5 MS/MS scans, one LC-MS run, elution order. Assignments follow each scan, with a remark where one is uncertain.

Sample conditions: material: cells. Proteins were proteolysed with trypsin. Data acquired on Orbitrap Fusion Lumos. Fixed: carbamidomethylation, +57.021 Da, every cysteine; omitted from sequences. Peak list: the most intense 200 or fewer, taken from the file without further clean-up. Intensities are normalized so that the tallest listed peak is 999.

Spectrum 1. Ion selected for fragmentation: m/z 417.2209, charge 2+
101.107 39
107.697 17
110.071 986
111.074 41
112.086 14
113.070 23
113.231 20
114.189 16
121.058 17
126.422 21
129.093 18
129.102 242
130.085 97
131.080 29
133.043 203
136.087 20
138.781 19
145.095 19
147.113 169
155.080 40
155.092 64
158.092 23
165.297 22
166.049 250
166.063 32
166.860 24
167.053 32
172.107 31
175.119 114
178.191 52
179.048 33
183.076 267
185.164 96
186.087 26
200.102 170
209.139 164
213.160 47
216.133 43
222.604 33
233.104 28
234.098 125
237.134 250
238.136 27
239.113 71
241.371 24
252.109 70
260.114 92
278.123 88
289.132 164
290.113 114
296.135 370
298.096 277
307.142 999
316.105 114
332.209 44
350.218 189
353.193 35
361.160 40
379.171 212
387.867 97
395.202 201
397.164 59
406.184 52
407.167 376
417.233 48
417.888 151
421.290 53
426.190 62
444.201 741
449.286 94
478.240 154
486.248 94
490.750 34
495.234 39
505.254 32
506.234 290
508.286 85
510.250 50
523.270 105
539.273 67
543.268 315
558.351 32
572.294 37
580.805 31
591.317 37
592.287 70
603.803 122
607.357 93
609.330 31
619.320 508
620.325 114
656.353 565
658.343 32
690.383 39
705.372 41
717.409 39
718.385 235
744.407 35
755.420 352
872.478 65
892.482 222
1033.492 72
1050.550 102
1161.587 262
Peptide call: unidentified
Some peaks fit a peptide that may have been co-isolated: AQGTHVLVHCK, 3+, precursor 417.22. Ions: 147.113: y1; 200.102: b2; 307.142: y2; 444.201: y3; 495.234: b5; 543.268: y4; 656.353: y5; 755.420: y6; 892.482: y7; 1050.550: y9

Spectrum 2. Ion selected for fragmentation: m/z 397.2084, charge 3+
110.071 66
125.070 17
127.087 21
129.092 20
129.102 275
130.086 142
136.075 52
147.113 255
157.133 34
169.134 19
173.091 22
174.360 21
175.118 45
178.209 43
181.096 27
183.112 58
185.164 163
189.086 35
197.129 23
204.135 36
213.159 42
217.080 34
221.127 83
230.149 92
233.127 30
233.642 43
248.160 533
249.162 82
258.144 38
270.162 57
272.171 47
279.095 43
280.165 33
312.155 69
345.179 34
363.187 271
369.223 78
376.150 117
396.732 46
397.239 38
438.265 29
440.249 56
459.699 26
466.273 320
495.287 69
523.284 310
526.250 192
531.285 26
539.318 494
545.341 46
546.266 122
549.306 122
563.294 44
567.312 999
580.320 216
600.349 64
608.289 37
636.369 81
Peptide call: no confident match

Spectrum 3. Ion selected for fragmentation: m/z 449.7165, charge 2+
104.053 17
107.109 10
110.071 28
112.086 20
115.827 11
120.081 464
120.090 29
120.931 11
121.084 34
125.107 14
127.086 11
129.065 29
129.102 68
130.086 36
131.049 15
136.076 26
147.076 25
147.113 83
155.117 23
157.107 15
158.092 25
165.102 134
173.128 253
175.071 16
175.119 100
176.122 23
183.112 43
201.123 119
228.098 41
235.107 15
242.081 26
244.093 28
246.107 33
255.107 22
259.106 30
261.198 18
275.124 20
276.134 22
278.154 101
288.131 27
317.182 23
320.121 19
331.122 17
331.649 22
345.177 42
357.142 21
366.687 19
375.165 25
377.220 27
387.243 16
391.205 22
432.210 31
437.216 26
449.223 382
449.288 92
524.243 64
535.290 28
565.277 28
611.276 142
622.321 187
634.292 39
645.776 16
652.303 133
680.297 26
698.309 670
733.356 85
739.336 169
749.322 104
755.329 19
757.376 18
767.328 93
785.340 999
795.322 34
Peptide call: not identified

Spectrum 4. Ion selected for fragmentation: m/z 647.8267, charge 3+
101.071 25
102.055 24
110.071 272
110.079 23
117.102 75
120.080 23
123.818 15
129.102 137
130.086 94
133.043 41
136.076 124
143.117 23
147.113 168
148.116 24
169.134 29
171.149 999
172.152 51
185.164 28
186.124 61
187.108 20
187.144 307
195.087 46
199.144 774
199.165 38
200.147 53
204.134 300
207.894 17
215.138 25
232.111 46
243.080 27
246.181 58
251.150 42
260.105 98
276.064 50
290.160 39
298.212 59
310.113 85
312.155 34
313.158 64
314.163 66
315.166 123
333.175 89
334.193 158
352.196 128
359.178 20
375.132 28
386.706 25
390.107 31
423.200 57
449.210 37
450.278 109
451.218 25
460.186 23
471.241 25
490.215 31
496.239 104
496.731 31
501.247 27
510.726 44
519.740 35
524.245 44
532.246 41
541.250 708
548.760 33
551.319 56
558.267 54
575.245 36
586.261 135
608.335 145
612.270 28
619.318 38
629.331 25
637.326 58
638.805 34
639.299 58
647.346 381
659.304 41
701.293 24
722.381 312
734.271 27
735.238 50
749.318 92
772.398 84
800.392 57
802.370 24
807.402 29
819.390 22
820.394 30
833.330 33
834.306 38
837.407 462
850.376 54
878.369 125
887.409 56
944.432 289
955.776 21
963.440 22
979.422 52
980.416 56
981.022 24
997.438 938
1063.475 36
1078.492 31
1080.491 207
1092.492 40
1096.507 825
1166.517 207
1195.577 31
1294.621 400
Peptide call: unknown

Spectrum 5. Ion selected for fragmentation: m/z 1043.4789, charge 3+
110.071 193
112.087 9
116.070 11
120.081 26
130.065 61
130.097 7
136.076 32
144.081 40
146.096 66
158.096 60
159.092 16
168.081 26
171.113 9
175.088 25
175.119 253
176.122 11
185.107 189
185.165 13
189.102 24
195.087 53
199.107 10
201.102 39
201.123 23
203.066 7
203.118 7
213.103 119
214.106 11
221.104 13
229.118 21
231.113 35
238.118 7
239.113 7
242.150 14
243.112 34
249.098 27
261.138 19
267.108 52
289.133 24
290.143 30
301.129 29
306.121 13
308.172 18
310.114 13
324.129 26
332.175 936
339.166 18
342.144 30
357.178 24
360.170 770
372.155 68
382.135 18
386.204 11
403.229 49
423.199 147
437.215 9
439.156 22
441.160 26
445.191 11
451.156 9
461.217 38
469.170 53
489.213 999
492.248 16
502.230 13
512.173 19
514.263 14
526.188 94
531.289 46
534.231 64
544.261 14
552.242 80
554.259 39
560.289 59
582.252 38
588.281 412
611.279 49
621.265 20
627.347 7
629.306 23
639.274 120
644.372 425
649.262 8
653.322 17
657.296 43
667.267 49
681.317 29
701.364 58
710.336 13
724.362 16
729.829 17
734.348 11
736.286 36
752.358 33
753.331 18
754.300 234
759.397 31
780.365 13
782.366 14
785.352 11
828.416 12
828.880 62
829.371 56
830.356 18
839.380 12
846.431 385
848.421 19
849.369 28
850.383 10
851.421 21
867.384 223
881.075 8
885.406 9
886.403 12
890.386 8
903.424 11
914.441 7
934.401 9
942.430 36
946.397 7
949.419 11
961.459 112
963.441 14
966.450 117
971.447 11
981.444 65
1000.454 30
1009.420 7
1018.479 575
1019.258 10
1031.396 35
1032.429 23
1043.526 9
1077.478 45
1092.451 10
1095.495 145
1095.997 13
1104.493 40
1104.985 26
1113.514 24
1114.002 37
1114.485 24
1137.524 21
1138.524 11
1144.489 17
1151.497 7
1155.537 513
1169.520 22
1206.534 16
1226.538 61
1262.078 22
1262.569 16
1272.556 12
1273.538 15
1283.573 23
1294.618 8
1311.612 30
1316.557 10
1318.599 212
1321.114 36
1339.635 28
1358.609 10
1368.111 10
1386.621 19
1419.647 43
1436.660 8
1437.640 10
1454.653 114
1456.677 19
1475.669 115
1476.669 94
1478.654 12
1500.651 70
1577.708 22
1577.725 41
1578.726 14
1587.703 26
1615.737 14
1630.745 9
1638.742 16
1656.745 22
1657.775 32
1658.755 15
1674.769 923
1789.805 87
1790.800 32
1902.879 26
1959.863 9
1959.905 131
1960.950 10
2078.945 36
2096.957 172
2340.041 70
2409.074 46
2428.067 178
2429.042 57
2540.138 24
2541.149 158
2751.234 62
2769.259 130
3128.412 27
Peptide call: no confident match